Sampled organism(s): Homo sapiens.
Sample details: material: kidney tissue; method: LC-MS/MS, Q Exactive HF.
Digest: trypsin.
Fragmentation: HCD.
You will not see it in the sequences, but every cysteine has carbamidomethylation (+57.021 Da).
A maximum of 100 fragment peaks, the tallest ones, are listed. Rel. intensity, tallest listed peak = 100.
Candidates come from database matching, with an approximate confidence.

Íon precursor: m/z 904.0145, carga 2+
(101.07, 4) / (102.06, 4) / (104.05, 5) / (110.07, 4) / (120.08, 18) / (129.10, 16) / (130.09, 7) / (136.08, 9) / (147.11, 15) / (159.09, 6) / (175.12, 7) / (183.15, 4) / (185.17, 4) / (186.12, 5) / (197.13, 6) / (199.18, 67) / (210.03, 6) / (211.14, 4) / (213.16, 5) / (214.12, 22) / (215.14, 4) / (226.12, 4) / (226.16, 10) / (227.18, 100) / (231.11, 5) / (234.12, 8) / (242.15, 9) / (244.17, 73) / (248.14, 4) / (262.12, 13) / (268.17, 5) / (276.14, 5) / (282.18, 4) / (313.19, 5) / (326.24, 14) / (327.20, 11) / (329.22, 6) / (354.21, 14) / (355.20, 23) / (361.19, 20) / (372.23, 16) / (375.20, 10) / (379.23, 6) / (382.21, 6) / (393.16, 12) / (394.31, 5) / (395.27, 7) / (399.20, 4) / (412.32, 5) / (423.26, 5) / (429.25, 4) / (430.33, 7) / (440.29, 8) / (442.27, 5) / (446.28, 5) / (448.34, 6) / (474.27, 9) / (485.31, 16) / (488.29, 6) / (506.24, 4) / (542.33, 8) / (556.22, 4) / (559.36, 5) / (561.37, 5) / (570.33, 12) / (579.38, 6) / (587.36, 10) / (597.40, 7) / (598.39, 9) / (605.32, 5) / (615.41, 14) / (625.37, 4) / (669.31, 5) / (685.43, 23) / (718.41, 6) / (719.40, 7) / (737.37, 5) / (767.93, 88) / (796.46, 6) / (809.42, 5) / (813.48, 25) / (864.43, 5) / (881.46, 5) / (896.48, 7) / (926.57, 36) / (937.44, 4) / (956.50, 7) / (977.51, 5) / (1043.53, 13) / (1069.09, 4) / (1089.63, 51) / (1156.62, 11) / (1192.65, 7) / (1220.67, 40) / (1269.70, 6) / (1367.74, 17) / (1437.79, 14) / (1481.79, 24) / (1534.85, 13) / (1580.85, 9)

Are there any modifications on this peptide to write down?
No modification to report.

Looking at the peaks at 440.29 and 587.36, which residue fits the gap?
Measured gap 147.07 versus residue mass 147.07: a match to phenylalanine (F).

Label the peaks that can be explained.
147.11	y1+
244.17	y2+
372.23	y3+
485.31	y4+
598.39	y5+
685.43	y6+
813.48	y7+
926.57	y8+
1089.63	y9+
1220.67	y10+
1367.74	y11+
1481.79	y12+
1580.85	y13+
227.18	b2+
326.24	b3+
440.29	b4+
587.36	b5+
881.46	b7+
129.10	y1-H2O+
130.09	y1-NH3+
226.16	y2-H2O+
354.21	y3-H2O+
355.20	y3-NH3+
796.46	y7-NH3+
423.26	b4-NH3+
570.33	b5-NH3+
864.43	b7-NH3+
977.51	b8-NH3+
199.18	a2+
559.36	a5+
185.17	int(LV-CO)
186.12	int(VN-CO)
213.16	int(LV)
214.12	int(VN)
226.12	int(QP)
234.12	int(NF-CO)
242.15	int(LQ)
262.12	int(NF)
327.20	int(LVN)
361.19	int(VNF)
393.16	int(NFM)
442.27	int(LQSL)
474.27	int(LVNF)
556.22	int(NFMY)
101.07	immonium Q
104.05	immonium M
120.08	immonium F
136.08	immonium Y

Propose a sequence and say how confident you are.
LLVNFMYLQSLLQPK - firm, 99%